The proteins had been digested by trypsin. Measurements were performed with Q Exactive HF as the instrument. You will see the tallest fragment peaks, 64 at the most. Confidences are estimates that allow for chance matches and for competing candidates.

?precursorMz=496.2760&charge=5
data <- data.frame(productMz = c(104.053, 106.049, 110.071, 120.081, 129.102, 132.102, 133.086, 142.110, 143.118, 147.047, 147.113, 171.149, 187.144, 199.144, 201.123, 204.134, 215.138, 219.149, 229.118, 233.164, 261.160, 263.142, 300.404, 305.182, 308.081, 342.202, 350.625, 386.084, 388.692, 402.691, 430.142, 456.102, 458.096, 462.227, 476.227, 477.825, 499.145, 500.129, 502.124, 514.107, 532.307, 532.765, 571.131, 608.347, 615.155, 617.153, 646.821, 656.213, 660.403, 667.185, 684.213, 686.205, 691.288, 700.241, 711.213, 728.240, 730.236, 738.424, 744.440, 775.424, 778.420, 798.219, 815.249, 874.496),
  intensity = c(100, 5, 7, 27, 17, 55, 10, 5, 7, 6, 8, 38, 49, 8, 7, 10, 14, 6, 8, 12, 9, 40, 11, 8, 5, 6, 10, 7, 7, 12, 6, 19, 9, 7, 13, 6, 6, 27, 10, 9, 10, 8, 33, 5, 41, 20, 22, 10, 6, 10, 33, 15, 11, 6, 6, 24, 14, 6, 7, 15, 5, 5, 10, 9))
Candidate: VVSGGTHNHLFLLDLVDKNLTGK
ID confidence: 0.90
Mods: none
Chemical formula: C111H181N31O33
Monoisotopic mass: 2476.3438 Da
Mass error: -0.1 ppm
Explained intensity: 19%
Bonds covered: 10 of 22
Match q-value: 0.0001
Observed mass: 2476.344 Da
Matched peaks:
immonium H	110.07
immonium F	120.08
y(1)-H2O	129.10
y(1)	147.11
a(2)	171.15
b(2)	199.14
y(4)-NH3(2+)	201.12
y(2)	204.13
y(3)	305.18
y(5)	532.31
y(11)(2+)	608.35
y(6)	660.40
y(13)(2+)	738.42
y(7)	775.42
y(8)	874.50